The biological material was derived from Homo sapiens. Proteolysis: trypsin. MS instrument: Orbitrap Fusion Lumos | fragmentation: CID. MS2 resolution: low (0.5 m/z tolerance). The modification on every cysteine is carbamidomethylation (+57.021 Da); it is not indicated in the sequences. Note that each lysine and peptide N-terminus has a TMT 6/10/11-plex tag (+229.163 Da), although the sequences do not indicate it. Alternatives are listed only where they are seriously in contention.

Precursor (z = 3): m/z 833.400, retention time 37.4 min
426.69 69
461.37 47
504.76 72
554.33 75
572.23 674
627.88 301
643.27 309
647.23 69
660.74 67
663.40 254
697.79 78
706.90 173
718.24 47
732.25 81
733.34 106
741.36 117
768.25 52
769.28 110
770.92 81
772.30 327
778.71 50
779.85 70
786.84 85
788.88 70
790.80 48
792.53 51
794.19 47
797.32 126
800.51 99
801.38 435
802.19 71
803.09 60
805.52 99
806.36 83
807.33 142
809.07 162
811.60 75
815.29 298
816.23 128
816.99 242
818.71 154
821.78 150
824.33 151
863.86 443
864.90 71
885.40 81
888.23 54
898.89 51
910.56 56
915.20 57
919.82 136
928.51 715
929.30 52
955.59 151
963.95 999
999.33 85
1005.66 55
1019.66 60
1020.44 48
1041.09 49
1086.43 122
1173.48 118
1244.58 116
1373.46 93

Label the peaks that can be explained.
{"y5": 572.23, "y6 +A": 643.27, "y7 +E": 772.30, "y8 +L": 885.40, "y9 +N": 999.33, "y10 +S": 1086.43, "y11 +S": 1173.48, "y12 +A": 1244.58, "y13 +E": 1373.46, "b5 2+": 426.69, "b9 2+": 627.88, "b10 2+ +A": 663.40, "b11 2+ +S": 706.90, "b13 2+ +SN": 807.33, "b14 2+ +L": 863.86, "b15 2+ +E": 928.51, "b16 2+ +A": 963.95, "b18 2+ +PG": 1041.09, "b11-H2O 2+": 697.79, "b12-H2O 2+": 741.36, "y16-NH3 2+ or y16-H2O 2+": 815.29, "y16 2+ or a5": 824.33}

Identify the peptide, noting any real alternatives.
NWAHNSSVEASSNLEAPGNER
Match probability: 99%

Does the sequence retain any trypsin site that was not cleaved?
The peptide contains none.

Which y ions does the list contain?
y5, y6, y7, y8, y9, y10, y11, y12 and y13.